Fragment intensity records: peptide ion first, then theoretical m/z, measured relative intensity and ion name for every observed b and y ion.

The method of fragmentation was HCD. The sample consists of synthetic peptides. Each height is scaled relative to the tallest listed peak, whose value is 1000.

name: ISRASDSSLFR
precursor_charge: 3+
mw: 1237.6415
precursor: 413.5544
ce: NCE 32
moz: [175.119,201.123,218.139,258.150,315.664,322.187,435.271,515.294,519.770,522.303,563.286,609.336,630.321,717.353,724.362,804.385,811.394,882.432]
height: [167,49,16,14,41,351,309,33,71,267,1000,168,192,66,29,75,16,37]
annotation: ["y1","b2","y3^2","b5^2","b6^2","y2","y3","b5","y9^2","y4","y10^2","y5","b6","b7","y6","b8","y7","y8"]

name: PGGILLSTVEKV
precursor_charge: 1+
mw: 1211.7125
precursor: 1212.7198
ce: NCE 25
moz: [325.187,438.271,551.355,638.387,662.372,739.435,775.456,838.503,967.546,1058.646,1095.641]
height: [151,282,300,208,256,143,166,283,471,127,1000]
annotation: ["b4","b5","b6","b7","y6","b8","y7","b9","b10","y10","b11"]

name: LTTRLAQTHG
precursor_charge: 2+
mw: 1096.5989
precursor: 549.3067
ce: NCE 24
moz: [213.098,215.139,314.146,442.241,472.288,492.765,511.791,513.242,626.326,656.409,784.468,883.474,885.515]
height: [483,36,288,41,49,105,1000,76,90,83,256,55,733]
annotation: ["y2","b2","y3","y8^2","b4","y9^2","b9^2","y5","y6","b6","b7","y8","b8"]

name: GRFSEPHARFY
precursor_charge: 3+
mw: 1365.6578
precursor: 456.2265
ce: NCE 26
moz: [182.081,214.130,224.619,289.140,329.150,337.666,347.177,361.198,395.703,406.196,441.714,448.230,460.225,485.251,503.741,519.765,556.288,577.273,577.275,593.299,674.326,693.347,790.399]
height: [27,13,1,11,8,20,165,7,1000,94,10,37,1,23,5,11,193,425,425,7,28,68,18]
annotation: ["y1","b2","b4^2","b5^2","y2","b6^2","y5^2","b3","y6^2","b7^2","b8^2","b4","y7^2","y3","y8^2","b9^2","y4","b5","y9^2","b10^2","b6","y5","y6"]

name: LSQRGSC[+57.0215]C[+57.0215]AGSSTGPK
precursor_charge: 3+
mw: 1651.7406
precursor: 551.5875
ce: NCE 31
moz: [201.123,244.166,301.187,315.172,395.187,402.235,432.698,475.203,489.267,510.721,512.713,576.299,629.337,633.320,662.790,704.357,726.820,770.336,789.367,864.388,949.398]
height: [114,61,79,24,49,31,41,57,79,38,41,137,72,879,81,424,399,1000,138,193,42]
annotation: ["b2","y2","y3","b6^2","b7^2","y4","y9^2","b8^2","y5","b9^2","y10^2","y6","b6","y7","y13^2","y8","y14^2","y15^2","b7","y9","b8"]